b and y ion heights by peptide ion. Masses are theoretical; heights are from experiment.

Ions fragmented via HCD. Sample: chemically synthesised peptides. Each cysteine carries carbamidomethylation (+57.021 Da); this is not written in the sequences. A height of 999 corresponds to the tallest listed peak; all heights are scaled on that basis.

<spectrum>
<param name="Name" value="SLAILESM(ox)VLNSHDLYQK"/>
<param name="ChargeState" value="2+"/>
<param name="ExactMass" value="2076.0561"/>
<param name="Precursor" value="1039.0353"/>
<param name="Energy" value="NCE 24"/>
<mz_array>1802.90 1692.83 1639.84 1579.74 1526.75 1450.70 1363.67 1216.63 1117.56 1073.59 1004.48 965.98 960.51 938.98 903.46 890.44 861.44 846.92 803.40 790.37 714.40 666.35 627.37 551.32 498.33 438.23 385.24 275.17 272.16 201.12 147.11</mz_array>
<intensity_array>254 195 318 530 185 646 178 461 681 266 887 182 464 557 446 472 260 642 328 226 221 456 222 278 247 662 680 628 999 261 230</intensity_array>
<assignment>"b16" "y14" "b15" "y13" "b14" "y12" "y11" "y10" "y9" "b10" "y8" "b17^2" "b9" "y16^2" "y15^2" "y7" "b8" "y14^2" "y6" "y13^2" "b7" "y5" "b6" "y4" "b5" "y3" "b4" "y2" "b3" "b2" "y1"</assignment>
</spectrum>

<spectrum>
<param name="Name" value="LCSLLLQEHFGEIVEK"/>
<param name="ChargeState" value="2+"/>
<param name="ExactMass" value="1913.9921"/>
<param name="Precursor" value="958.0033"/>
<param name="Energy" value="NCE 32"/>
<mz_array>1641.88 1639.85 1540.78 1441.77 1427.70 1328.68 1241.63 1215.60 1094.57 1087.54 958.50 957.51 901.46 821.45 821.44 777.93 721.39 714.35 674.37 664.85 587.32 488.31 474.24 375.22 361.15 276.16 274.12 147.11</mz_array>
<intensity_array>125 87 85 146 102 362 41 240 48 142 999 466 42 274 274 61 88 36 122 38 124 104 230 123 345 163 236 116</intensity_array>
<assignment>"y14" "b14" "b13" "y12" "b12" "y11" "b10" "y10" "b9" "y9" "y8" "b8" "y15^2" "y14^2" "y7" "y13^2" "y12^2" "b12^2" "y6" "y11^2" "b5" "y4" "b4" "y3" "b3" "y2" "b2" "y1"</assignment>
</spectrum>

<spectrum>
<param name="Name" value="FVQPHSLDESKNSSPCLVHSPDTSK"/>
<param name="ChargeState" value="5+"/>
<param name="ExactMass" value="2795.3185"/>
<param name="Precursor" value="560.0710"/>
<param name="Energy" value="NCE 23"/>
<mz_array>808.05 775.70 771.36 764.86 730.01 707.84 701.00 664.32 634.30 624.96 620.80 547.27 492.26 414.20 386.19 375.20 335.19 247.14 234.14 147.11</mz_array>
<intensity_array>999 71 109 124 252 73 47 161 123 152 212 121 33 30 144 78 163 510 20 78</intensity_array>
<assignment>"y22^3" "y21^3" "y7" "y14^2" "y20^3" "y13^2" "y19^3" "y12^2" "y6" "y17^3" "y11^2" "y5" "y9^2" "y11^3" "y7^2" "b3" "y3" "b2" "y2" "y1"</assignment>
</spectrum>

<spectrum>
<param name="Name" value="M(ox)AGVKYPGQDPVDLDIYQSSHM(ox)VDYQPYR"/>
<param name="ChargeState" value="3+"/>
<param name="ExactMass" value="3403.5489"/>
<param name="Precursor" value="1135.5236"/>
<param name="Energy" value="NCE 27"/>
<mz_array>1515.70 1398.61 1370.12 1340.11 1224.55 1171.54 1087.49 1063.49 1015.97 959.43 948.46 940.45 901.91 845.37 841.38 820.40 801.88 726.36 666.33 656.29 612.78 563.29 503.26 435.24 375.17 276.10 219.08 175.12</mz_array>
<intensity_array>113 162 599 87 137 446 202 530 103 85 84 158 142 141 171 83 145 618 999 92 80 127 237 382 581 206 263 134</intensity_array>
<assignment>"y25^2" "y11" "y23^2" "b24^2" "y9" "y19^2" "y8" "b10" "y16^2" "y15^2" "b9" "y7" "y14^2" "y13^2" "y6" "b8" "b15^2" "y5" "b6" "y10^2" "y9^2" "y4" "b5" "y3" "b4" "b3" "b2" "y1"</assignment>
</spectrum>

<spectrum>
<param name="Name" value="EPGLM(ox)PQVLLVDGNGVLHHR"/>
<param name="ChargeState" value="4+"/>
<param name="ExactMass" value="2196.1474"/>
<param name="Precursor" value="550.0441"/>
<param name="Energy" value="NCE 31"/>
<mz_array>1004.50 981.51 889.48 868.42 718.41 714.91 665.37 608.83 562.32 552.29 544.24 502.75 449.24 445.24 359.71 312.18 175.12</mz_array>
<intensity_array>269 186 84 334 331 69 327 741 289 999 77 674 287 522 185 328 516</intensity_array>
<assignment>"y9" "b9" "y8" "b8" "y6" "y13^2" "y12^2" "y11^2" "y4" "y10^2" "b5" "y9^2" "y3" "y8^2" "y6^2" "y2" "y1"</assignment>
</spectrum>